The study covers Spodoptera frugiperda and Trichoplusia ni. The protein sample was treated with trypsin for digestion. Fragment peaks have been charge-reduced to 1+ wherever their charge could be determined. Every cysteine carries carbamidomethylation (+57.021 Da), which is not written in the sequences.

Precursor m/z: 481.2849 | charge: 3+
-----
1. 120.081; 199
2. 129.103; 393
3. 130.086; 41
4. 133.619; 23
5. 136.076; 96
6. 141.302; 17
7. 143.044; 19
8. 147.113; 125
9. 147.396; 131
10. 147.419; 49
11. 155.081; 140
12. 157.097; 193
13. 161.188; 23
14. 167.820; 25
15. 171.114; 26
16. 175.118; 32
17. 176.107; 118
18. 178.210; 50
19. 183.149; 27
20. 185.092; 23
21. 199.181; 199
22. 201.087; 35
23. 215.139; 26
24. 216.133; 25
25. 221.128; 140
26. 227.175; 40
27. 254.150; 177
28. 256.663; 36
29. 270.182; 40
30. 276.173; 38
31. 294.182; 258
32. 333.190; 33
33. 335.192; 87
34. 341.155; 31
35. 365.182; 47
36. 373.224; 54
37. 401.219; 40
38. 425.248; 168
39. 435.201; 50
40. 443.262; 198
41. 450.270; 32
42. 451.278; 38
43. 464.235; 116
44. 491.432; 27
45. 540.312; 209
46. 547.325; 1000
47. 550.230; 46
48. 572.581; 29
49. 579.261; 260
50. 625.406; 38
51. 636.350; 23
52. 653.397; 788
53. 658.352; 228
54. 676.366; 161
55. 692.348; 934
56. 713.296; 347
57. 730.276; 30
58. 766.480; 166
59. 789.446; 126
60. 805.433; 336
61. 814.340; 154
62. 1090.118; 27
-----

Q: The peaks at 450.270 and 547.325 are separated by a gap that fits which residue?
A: The spacing of 97.055 matches proline (P), whose residue mass is 97.053.

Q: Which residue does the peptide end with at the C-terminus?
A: That is lysine (K).

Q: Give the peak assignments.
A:
147.11  y(1) +K
294.18  y(2) +F
450.27  y(4) +GV
547.33  y(5) +P
676.37  y(6) +E
789.45  y(7) +I
443.26  b(4)
540.31  b(5) +P
653.40  b(6) +L
766.48  b(7) +I
129.10  y(1)-18
130.09  y(1)-17
276.17  y(2)-18
658.35  y(6)-18
425.25  b(4)-18
625.41  a(6)
155.08  PG internal
157.10  GV internal
185.09  SP internal
199.18  LI-28 internal
227.18  LI internal
254.15  PGV internal
401.22  PGVF internal
120.08  Imm-F

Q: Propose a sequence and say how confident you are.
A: {"KNISPLIEPGVFK": 0.99}

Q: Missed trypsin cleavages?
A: 1, on the C-terminal side of K1.

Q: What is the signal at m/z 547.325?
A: The peak at m/z 547.325 is assigned to y(5), which represents the last 5 residues (PGVFK), charge 1+.